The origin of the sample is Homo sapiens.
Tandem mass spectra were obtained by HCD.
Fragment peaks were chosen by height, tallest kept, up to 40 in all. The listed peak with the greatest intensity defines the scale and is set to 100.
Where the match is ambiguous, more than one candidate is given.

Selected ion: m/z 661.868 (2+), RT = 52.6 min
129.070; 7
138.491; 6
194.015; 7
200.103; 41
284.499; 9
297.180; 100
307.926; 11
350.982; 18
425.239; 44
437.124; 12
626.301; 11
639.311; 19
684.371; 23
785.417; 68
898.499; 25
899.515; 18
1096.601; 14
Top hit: [+42.0106]-LRILTKMQFM
Confidence in the match: about even, 60%
Also possible: another sequence or form (about even, 40%)
What each peak is: no ion series assigned